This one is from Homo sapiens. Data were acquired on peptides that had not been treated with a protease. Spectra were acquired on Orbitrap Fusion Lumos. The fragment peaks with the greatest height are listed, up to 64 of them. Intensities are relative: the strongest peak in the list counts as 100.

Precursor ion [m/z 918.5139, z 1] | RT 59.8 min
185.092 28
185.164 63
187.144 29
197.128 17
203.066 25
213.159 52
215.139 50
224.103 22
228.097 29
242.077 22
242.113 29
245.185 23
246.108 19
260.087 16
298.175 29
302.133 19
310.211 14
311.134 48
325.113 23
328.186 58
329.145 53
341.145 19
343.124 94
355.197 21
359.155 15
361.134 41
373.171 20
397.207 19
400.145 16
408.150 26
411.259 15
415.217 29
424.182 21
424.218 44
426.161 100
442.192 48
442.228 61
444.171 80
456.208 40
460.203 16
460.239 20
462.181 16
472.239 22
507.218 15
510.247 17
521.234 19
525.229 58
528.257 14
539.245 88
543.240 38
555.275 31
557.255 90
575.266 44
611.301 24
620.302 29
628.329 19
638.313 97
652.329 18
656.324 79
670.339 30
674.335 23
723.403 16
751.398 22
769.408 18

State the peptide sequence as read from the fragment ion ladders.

The 1+ precursor at m/z 918.5139 corresponds to a neutral mass of 917.507 Da.

The b-ion series, read from the N-terminus, with a start of 1.007 (one proton):
b2 213.159: +212.152 = tentatively L/I + V, order unknown
b3 328.186: +115.027 = D
b4 415.217: +87.031 = S
b5 472.239: +57.022 = G
b7 674.335: +202.096 = tentatively A + M, or C + V, or T + T, order unknown
End of the b ladder to MH+ - H2O: 226.17 = a mass that would fit L/I + L/I

So far the sequence reads {212.152}DSG{202.096}{226.17}, with masses in place of the unread parts.

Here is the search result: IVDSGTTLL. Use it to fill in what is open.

Gap 212.152 -> IV (212.152)
Gap 202.096 -> TT (202.095)
Gap 226.17 -> LL (226.168)
Its calculated mass is 917.507 Da, and the precursor gives 917.507.

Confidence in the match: 0.99
Fragment matches: 656.324 b7-H2O, 185.164 a2, 328.186 b3, 213.159 b2, 555.275 b6-H2O, 415.217 b4, 245.185 y2, 674.335 b7, 472.239 b5, 397.207 b4-H2O, 769.408 b8-H2O